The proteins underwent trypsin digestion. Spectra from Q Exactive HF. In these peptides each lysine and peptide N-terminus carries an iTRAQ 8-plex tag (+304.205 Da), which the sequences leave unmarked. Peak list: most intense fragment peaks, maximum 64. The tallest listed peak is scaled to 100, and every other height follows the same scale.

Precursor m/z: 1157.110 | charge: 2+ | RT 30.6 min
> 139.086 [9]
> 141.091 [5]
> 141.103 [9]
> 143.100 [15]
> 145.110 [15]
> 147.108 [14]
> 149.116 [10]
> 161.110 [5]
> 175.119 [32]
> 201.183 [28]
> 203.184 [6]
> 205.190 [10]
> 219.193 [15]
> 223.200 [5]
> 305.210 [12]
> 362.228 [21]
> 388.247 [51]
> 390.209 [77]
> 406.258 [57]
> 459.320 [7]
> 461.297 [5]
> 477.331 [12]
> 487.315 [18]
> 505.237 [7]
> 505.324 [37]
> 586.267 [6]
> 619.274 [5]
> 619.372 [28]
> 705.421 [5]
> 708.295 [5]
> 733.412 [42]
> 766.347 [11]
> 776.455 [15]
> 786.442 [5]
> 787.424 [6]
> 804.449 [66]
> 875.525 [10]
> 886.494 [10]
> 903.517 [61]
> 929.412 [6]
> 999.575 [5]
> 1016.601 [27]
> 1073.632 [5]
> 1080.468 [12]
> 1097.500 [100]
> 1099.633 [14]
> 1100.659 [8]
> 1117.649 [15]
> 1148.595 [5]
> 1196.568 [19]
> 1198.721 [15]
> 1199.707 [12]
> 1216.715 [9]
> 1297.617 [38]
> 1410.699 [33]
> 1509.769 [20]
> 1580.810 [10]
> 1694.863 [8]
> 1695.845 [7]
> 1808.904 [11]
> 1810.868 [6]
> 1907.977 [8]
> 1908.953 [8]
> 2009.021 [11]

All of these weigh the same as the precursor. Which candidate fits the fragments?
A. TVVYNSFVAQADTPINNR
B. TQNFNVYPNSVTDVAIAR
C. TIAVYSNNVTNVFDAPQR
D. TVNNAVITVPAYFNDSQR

D fits best. b and y ions that find a matching peak: 5 for A, 3 for B, 3 for C and 24 for D.

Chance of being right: 99%
Interpreted peaks:
ion	m/z
y1	175.12
intact tag	305.21
y3	390.21
b1	406.26
a2	477.33
b2-H2O	487.32
y4	505.24
b2	505.32
y5	619.27
b3	619.37
a4	705.42
internal-PAYFND	708.30
b4	733.41
y6	766.35
a5	776.46
b5-H2O	786.44
b5-NH3	787.42
b5	804.45
a6	875.53
b6-NH3	886.49
b6	903.52
y7	929.41
b7-NH3	999.58
b7	1016.60
y9-NH3	1080.47
y9	1097.50
b8-H2O	1099.63
b8	1117.65
p-NH3++	1148.60
y10	1196.57
b9-H2O	1198.72
b9-NH3	1199.71
b9	1216.72
y11	1297.62
y12	1410.70
y13	1509.77
y14	1580.81
y15	1694.86
y16	1808.90
y17	1907.98